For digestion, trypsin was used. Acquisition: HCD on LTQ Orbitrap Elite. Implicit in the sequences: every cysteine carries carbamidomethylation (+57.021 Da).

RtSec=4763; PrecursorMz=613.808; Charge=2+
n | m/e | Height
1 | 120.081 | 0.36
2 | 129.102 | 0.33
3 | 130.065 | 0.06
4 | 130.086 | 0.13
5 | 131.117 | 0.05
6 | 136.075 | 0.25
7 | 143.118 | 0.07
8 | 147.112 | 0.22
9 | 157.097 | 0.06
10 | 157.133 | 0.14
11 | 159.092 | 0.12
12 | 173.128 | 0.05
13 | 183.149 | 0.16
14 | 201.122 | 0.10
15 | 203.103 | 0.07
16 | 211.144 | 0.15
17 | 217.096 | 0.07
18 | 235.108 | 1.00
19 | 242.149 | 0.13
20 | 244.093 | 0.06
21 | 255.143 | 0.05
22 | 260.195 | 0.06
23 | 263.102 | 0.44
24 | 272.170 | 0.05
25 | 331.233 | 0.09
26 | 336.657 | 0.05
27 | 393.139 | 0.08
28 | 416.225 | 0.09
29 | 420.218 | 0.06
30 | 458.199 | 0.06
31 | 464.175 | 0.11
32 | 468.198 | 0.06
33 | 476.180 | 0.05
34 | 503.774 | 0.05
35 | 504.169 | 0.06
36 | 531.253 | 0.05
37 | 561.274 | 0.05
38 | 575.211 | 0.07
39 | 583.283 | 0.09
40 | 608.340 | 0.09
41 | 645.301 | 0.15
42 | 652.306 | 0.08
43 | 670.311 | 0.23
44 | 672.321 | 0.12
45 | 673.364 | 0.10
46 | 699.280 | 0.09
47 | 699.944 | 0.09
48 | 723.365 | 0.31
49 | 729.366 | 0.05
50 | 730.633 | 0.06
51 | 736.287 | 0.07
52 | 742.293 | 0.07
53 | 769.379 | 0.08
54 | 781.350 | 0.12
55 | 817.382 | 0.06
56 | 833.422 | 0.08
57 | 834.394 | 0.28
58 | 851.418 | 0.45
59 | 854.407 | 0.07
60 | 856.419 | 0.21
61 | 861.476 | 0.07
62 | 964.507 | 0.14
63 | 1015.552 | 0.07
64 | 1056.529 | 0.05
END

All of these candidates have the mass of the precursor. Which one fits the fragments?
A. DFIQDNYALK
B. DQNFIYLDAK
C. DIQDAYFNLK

A = DFIQDNYALK.

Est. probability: 0.99
Fragment assignments: a2 (235.108); y7 (851.418); b2 (263.102); F immonium (120.081); y1-H2O (129.102); y6 (723.365); y7-NH3 (834.394); Y immonium (136.075); y1 (147.112); y8 (964.507); y1-NH3 (130.086); int. IQ (242.149); int. DNYA (464.175); y3 (331.233); y5 (608.340); int. DNY (393.139); y7-H2O (833.422); y2 (260.195); int. QD (244.093)